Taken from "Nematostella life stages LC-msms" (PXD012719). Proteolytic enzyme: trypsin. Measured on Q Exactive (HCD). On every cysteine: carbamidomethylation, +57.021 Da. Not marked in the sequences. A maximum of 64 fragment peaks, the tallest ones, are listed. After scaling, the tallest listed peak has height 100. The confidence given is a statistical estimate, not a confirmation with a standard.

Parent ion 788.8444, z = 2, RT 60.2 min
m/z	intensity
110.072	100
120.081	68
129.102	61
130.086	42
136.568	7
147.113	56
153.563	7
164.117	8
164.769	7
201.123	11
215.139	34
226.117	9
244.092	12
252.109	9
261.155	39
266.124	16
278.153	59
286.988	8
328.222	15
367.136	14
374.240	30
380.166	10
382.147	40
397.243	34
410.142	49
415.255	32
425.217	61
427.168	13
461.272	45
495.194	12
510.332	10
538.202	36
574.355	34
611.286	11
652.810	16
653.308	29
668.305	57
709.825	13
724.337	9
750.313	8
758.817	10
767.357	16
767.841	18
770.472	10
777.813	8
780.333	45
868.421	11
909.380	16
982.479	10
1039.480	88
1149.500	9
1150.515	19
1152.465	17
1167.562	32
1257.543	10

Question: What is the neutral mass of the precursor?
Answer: 1575.674 Da, found by subtracting 1.00728 from the m/z and multiplying the difference by 2.

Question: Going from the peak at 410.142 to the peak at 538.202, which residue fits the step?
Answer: Delta = 128.060; match: glutamine (Q) (residue mass 128.059).

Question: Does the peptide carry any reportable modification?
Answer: Yes, the peptide carries carbamylation on the N-terminus.

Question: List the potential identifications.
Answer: [Carbamyl]-DNHQGNTVGGEFMK
Probability: 90%
Other possibilities: nothing close

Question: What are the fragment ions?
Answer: 110.072 -> immonium H; 120.081 -> immonium F; 129.102 -> y1-H2O; 130.086 -> y1-NH3; 147.113 -> y1; 201.123 -> internal TV; 244.092 -> internal GGE; 252.109 -> internal NH; 266.124 -> internal HQ; 278.153 -> y2; 380.166 -> internal NHQ; 382.147 -> a3; 410.142 -> b3; 425.217 -> y3; 538.202 -> b4; 611.286 -> y5; 652.810 -> y12(2+); 668.305 -> y6; 709.825 -> y13(2+); 780.333 -> p-NH3(2+); 868.421 -> y8; 909.380 -> b8; 982.479 -> y9; 1039.480 -> y10; 1150.515 -> y11-NH3; 1152.465 -> b11; 1167.562 -> y11

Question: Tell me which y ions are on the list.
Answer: y1, y2, y3, y5, y6, y8, y9, y10, y11, y12 and y13.

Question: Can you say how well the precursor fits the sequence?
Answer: Theoretical m/z = 788.8441, thus error = +0.4 ppm.